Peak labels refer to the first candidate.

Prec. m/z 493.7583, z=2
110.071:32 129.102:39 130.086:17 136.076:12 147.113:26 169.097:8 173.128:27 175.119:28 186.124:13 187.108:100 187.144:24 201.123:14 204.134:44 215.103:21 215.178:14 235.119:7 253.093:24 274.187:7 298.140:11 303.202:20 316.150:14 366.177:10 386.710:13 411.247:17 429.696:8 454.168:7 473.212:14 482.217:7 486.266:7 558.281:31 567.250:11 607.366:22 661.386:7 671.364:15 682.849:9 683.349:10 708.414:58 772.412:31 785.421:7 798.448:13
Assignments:
| m/z | ion |
|---|---|
| 110.071 | imm. H |
| 175.119 | y1 |
| 187.108 | a2 |
| 215.103 | b2 |
| 274.187 | y2 |
| 298.140 | b3-H2O |
| 316.150 | b3 |
| 386.710 | y6++ |
| 411.247 | y3 |
| 558.281 | y4 |
| 607.366 | y5-CH4SO |
| 671.364 | y5 |
| 708.414 | y6-CH4SO |
| 772.412 | y6 |
Shortlist:
* DVTIM(ox)HVR - secure, 99%
PTMs: oxidation on M5; Elemental formula: C41H71N13O13S; Calculated monoisotopic mass: 985.5015 Da; Mass error: +0.6 ppm; Share of listed intensity explained: 50%; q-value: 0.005; Precursor neutral mass: 985.502 Da
Likely co-fragmented peptide: LSGGDHLHTGTVVGK (3+, m/z 493.26): y1 147.113, b2 201.123, y2 204.134, y3 303.202, b6 567.250, y7 661.386, y8 798.448

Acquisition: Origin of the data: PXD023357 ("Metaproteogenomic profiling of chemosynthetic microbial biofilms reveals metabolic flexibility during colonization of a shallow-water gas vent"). Digested with trypsin.